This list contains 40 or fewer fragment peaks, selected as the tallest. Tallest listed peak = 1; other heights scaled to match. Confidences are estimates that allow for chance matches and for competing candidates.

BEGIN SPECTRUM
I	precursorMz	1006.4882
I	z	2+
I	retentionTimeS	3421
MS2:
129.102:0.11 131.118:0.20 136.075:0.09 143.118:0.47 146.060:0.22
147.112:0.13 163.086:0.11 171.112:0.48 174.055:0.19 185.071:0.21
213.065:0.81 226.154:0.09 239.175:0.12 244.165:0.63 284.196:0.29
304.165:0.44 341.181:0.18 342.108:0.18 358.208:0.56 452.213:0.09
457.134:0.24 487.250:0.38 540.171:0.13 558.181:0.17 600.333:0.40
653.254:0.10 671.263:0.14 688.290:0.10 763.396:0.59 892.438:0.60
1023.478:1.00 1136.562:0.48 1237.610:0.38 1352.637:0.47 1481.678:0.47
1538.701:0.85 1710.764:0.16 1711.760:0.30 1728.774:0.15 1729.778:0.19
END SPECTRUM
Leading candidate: GIIW(+3.99)GEDTLMEYLENPK
Reliability: 90%
Modifications: oxidation to kynurenine on W4; Formula: C90H138N20O30S; Protein: Cytochrome c (CYCS, P99999); Location: 57-73; Species: Homo sapiens
Labelled peaks:
| m/z | ion |
|---|---|
| 1023.478 | y8+ |
| 1538.701 | y13+ |
| 244.165 | y2+ |
| 892.438 | y7+ |
| 763.396 | y6+ |
| 358.208 | y3+ |
| 171.112 | b2+ |
| 1136.562 | y9+ |
| 1481.678 | y12+ |
| 143.118 | a2+ |
| 1352.637 | y11+ |
| 304.165 | int. IW(+3.99) |
| 600.333 | y5+ |
| 487.250 | y4+ |
| 1237.610 | y10+ |
| 1711.760 | y14-NH3+ |
| 284.196 | b3+ |
| 1729.778 | y14+ M+1 |
| 341.181 | y3-NH3+ |
| 1710.764 | y14-H2O+ |
| 1728.774 | y14+ |
| 147.112 | y1+ |
| 129.102 | y1-H2O+ |
| 136.075 | immonium Y |
| 226.154 | y2-H2O+ |

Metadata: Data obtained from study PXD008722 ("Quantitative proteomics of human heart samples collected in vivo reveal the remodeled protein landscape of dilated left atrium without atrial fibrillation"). Organism: Homo sapiens. Protein cleavage by trypsin. These are HCD spectra acquired on Q Exactive.